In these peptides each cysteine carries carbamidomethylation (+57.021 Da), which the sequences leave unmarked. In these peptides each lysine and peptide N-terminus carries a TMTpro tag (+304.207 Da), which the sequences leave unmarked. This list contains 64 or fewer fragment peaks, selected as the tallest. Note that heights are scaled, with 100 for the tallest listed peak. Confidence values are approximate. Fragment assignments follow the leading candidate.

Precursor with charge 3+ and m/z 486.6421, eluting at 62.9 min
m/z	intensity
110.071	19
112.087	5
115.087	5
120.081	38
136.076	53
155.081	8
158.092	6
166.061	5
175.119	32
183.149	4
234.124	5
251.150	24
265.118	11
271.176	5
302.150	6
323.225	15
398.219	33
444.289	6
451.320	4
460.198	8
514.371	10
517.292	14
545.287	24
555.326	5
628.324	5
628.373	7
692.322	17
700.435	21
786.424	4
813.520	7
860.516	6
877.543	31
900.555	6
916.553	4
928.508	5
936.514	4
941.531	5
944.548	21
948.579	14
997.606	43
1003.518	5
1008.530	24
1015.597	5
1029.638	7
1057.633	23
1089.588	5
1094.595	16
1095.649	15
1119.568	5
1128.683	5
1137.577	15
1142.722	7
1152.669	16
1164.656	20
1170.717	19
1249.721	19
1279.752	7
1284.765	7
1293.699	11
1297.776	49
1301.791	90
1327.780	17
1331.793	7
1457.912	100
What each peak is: 112.087: immonium R-NH3; 158.092: y1-NH3+; 175.119: y1+; 271.176: y2-NH3+; 514.371: y4+; 628.373: b3-NH3+; 700.435: y6+; 813.520: y7+; 900.555: y8+; 916.553: a6+; 944.548: b6+; 997.606: y9+; 1029.638: a7+; 1057.633: b7+; 1142.722: a8+; 1170.717: b8+; 1457.912: prec+
Call: RPSLGELLLR
P(correct): 99%
Also possible: none
PTMs: only the fixed ones; Formula: C59[13C]7H117N17[15N]2O17; Bonds covered: 8 of 9; Source protein: FHF complex subunit HOOK-interacting protein 1B (Fhip1b, Q66H54); Position in protein: 677-686; Neutral mass: 1456.904 Da; Order not fixed by the main ion series: G5-E6

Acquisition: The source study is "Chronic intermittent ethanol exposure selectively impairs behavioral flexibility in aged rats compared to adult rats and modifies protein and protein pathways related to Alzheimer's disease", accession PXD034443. Origin (species): Rattus norvegicus. Sample conditions: material: hippocampus; time: young adult (8 weeks old at start); tmt mix: ethanol gavage and water gavage rats; fraction: 14. Digested with trypsin. The instrument used was Q Exactive HF.